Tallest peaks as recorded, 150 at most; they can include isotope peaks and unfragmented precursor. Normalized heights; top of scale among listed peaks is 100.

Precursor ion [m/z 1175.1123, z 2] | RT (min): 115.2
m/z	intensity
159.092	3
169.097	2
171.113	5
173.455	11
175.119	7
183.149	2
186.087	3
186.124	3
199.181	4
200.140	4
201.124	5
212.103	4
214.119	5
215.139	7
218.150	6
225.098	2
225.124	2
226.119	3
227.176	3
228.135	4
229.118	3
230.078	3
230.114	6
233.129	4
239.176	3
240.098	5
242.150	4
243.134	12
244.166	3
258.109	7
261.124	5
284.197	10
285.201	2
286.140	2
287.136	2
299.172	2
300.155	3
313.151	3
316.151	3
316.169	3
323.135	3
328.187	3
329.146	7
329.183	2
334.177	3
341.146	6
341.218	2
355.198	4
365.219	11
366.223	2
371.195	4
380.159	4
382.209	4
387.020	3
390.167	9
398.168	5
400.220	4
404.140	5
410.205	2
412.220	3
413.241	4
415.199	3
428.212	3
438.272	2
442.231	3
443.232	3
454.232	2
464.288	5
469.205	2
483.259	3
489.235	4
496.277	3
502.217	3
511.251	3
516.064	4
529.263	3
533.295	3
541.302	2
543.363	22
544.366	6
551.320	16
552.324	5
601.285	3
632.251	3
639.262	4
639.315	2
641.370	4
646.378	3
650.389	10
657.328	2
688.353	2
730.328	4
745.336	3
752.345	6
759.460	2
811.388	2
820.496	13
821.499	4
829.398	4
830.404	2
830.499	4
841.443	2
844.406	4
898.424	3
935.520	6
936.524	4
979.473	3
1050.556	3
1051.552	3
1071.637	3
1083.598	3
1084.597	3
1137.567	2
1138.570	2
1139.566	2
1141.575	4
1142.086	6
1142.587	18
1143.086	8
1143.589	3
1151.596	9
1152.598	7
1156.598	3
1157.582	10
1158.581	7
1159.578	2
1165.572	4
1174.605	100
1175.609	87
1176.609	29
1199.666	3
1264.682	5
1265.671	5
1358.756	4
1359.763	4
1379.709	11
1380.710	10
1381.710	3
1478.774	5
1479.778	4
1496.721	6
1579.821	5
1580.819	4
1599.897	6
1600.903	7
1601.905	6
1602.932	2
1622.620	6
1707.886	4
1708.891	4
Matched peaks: 218.150 is y(2) +AK, 365.219 is y(3) +F, 464.288 is y(4) +V, 551.320 is y(5) +S, 650.389 is y(6) +V, 820.496 is y(8) +GL, 935.520 is y(9) +D, 1050.556 is y(10) +D, 1151.596 is y(11) +T, 1264.682 is y(12) +I, 1379.709 is y(13) +D, 1478.774 is y(14) +V, 1579.821 is y(15) +T, 1707.886 is y(17) +GA, 171.113 is b(2) +GI, 284.197 is b(3) +I, 413.241 is b(4) +E, 541.302 is b(5) +Q, 200.140 is y(2)-H2O, 201.124 is y(2)-NH3, 212.103 is int. TGA-H2O, 230.114 is int. TGA, 286.140 is int. DGL, 287.136 is int. QTG, 316.151 is int. TVD, 328.187 is int. VDI, 329.183 is int. GATV, 334.177 is int. SVF, 371.195 is int. IEQ, 285.201 is b(3) iso1, 366.223 is y(3) iso1, 552.324 is y(5) iso1, 821.499 is y(8) iso1, 936.524 is y(9) iso1, 1051.552 is y(10) iso1, 1152.598 is y(11) iso1, 1380.710 is y(13) iso1, 1381.710 is y(13) iso2, 1479.778 is y(14) iso1, 1580.819 is y(15) iso1, 1708.891 is y(17) iso1
Proposed peptide: GIIEQTGATVDITDDGLVSVFAK
ID confidence: 99%
Modified residues: none | Formula: C103H169N25O37 | Calculated mass: 2348.2111 Da | Precursor error: -0.5 ppm | Explained intensity: 25% | Protein's organism: Fusobacterium nucleatum

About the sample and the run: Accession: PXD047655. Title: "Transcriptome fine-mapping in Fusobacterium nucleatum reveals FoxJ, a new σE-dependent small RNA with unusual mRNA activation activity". This one is from Fusobacterium nucleatum subsp. nucleatum ATCC 23726. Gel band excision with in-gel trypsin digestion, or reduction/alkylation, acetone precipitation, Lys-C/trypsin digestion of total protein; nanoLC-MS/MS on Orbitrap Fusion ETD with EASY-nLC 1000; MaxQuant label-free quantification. Sample details: strain: ATCC 23726; material: cells; genome: NZ_CP028109.1. The protease here was trypsin. The peptide ions were fragmented by HCD; the mass spectrometer was Orbitrap Fusion.